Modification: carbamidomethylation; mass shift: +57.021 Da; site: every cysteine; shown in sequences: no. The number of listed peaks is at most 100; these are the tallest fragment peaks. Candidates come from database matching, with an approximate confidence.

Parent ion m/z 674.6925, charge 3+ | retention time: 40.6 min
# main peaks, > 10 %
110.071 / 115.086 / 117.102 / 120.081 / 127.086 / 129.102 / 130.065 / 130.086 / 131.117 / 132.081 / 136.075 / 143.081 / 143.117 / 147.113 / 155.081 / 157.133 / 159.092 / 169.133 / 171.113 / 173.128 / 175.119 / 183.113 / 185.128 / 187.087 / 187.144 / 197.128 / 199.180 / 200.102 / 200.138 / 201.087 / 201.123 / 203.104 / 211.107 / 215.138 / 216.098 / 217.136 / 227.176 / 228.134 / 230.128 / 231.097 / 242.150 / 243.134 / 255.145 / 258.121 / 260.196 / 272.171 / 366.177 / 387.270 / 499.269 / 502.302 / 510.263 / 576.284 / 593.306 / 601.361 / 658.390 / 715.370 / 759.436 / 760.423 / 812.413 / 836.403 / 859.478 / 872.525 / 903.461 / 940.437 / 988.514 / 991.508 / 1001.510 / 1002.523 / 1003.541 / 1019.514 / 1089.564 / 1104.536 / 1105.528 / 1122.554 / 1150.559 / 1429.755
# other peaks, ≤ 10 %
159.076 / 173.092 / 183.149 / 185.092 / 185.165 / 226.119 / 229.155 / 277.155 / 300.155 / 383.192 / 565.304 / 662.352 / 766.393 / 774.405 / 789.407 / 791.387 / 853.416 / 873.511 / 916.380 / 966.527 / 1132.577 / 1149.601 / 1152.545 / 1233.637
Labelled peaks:
ion	m/z
y1 +R	175.12
y3 +IV	387.27
y4 +D	502.30
y5 +V	601.36
y6 +G	658.39
y7 +T	759.44
y8 +I	872.53
y9 +M	1003.54
y11 +TE	1233.64
y13 +PV	1429.76
b2 +VQ	228.13
b5 +VEH	593.31
b9	1019.51
b9^2	510.26
b10 +M	1150.56
b2-NH3	211.11
b5-NH3	576.28
b9-H2O	1001.51
a2	200.14
a10	1122.55
internal VEH	366.18
imm(H)	110.07
Proposed peptide: VQVEHPVTEMITGVDIVR
Confidence: high
Not ruled out: nothing close
Chemical formula: C88H148N24O28S
Precursor error: -2.9 ppm
Explained intensity: 27%
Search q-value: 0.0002
Measured neutral mass: 2021.056 Da
Order not fixed by the main ion series: V1-Q2, V3-H5, P6-V7, T8-E9, I16-V17

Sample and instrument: Protease used: trypsin. MS2 spectra: HCD, acquired on Orbitrap Exploris 480.